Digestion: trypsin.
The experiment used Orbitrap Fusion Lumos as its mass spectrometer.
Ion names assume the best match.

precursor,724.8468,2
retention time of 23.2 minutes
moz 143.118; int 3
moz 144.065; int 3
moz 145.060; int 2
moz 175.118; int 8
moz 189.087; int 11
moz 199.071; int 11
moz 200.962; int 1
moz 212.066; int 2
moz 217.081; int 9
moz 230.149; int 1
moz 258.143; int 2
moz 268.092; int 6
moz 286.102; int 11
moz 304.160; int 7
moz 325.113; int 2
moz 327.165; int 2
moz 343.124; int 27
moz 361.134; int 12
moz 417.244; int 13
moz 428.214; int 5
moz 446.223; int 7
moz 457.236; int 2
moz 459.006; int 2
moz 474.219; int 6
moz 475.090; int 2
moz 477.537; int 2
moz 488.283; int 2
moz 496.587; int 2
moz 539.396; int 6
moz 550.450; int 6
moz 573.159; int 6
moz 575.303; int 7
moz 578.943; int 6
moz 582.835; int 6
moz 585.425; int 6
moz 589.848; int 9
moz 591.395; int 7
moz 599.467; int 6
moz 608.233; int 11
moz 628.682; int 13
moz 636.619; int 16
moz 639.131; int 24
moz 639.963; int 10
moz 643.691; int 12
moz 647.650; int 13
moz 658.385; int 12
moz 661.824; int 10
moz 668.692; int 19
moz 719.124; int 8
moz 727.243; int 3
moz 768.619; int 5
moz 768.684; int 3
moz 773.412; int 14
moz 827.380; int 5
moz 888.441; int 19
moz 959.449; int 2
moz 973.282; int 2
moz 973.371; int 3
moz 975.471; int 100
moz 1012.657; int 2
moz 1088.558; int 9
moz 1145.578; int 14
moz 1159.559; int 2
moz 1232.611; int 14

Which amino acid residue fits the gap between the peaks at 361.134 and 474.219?
The residue mass of leucine or isoleucine (L/I) is 113.084, which matches the gap of 113.085.

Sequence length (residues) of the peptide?
The peptide has 13 residues.

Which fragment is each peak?
175.118 [y1 +R]; 304.160 [y2 +E]; 417.244 [y3 +L]; 658.385 [y5 +QI]; 773.412 [y6 +D]; 888.441 [y7 +D]; 975.471 [y8 +S]; 1088.558 [y9 +I]; 1145.578 [y10 +G]; 1232.611 [y11 +S]; 217.081 [b2 +DT]; 361.134 [b4 +SG]; 474.219 [b5 +I]; 199.071 [b2-H2O]; 286.102 [b3-H2O]; 343.124 [b4-H2O]; 189.087 [a2]; 446.223 [a5]; 145.060 [int SG]; 258.143 [int SGI]

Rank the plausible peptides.
DTSGISDDQILER (high, 99%)

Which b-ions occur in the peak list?
b2, b4 and b5.